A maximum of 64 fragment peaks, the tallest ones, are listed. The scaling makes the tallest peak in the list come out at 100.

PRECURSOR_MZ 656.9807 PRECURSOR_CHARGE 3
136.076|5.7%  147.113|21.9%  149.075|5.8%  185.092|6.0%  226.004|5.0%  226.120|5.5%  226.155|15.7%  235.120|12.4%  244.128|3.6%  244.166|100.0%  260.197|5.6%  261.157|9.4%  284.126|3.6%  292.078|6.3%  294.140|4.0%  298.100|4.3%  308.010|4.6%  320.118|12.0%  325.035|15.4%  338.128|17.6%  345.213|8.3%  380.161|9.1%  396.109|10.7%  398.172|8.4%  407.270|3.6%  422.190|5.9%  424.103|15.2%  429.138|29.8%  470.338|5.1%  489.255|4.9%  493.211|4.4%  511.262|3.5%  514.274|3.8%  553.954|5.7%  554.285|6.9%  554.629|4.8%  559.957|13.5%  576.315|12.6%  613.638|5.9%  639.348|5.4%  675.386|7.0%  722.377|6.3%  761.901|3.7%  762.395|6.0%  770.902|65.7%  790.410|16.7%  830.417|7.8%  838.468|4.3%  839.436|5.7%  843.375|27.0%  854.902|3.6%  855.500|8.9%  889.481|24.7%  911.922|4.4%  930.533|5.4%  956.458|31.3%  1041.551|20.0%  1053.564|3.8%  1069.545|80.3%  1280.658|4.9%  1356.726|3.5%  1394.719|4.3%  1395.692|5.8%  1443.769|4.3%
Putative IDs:
1. MC[+57.0215]HPSVD[-18.0106]GFTPRLPMNK | tentative
2. MC[+57.0215]HPSVDGFT[-18.0106]PRLPMNK | doubtful
3. MC[+57.0215]HPS[-18.0106]VDGFTPRLPMNK | doubtful
These differ only in where the modification sits.
Source protein: Carbamoyl-phosphate synthase [ammonia], mitochondrial (Cps1, Q8C196)
Residues: 815-831
Taxon: Mus musculus
Peak assignments, taking the likeliest candidate: y1 at 147.11, y2 at 261.16, y4 at 489.26, y7 at 855.50, y12 at 1356.73, y13 at 1443.77, y13^2 at 722.38, y14^2 at 770.90, y14^3 at 514.27, y15^2 at 839.44, y15^3 at 559.96, b2 at 292.08, b3 at 429.14, b15^2 at 854.90, b16^2 at 911.92, y2-NH3 at 244.13, y7-NH3 at 838.47, y14-H2O^2 at 761.90, y14-NH3^2 at 762.40, y15-H2O^2 at 830.42, int(SVD[-18.0106]) at 284.13

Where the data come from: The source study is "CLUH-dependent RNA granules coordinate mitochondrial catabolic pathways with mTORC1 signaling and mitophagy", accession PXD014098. Taxon: Mus musculus. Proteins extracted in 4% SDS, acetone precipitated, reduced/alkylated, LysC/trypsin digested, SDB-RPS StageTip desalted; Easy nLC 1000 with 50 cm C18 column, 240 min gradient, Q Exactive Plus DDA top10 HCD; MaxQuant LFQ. Conditions of this sample: material: primary hepatocytes; genotype: liver-specific Cluh knockout. The peptides come from proteins digested with trypsin. Tandem mass spectra were obtained by HCD.